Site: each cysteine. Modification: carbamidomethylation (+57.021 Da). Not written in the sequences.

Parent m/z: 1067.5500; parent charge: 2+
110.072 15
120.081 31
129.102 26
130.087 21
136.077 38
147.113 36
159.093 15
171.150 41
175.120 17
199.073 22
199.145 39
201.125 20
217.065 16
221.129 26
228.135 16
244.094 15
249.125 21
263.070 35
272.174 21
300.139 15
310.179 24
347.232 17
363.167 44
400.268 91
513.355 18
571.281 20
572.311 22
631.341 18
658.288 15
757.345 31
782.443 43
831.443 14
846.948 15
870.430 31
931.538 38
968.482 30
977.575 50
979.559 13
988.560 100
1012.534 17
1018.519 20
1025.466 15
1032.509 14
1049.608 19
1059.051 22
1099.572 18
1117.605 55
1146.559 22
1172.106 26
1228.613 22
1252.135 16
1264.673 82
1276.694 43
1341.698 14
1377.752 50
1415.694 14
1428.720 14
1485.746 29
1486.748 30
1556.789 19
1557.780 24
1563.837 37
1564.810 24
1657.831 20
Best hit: VVAGDEWLFEGPGTYIPRK
Match confidence: confident
Molecular formula: C100H148N24O28
Theoretical neutral mass: 2133.0895 Da
Share of listed intensity explained: 52%
Backbone bonds with an ion: 11 of 18
Source protein: Major vault protein (MVP, Q14764)
Location: 137-155
Measured neutral mass: 2133.085 Da
Peak labels: 120.081 [immonium F], 129.102 [y1-H2O], 130.087 [y1-NH3], 136.077 [immonium Y], 147.113 [y1], 159.093 [immonium W], 171.150 [a2], 199.145 [b2], 228.135 [int. VAG], 244.094 [int. AGD], 400.268 [y3], 513.355 [y4], 571.281 [b6], 757.345 [b7], 846.948 [y14++], 870.430 [b8], 931.538 [y8], 968.482 [y17++], 988.560 [y9], 1059.051 [p-NH3++], 1117.605 [y10], 1146.559 [b10], 1264.673 [y11], 1377.752 [y12], 1563.837 [y13]

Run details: Sample from Homo sapiens. Recorded for this sample: material: cells; extract: HLA class I bound peptides (immunoprecipitation); fraction: SCX fraction 2. The spectra were recorded with HCD fragmentation.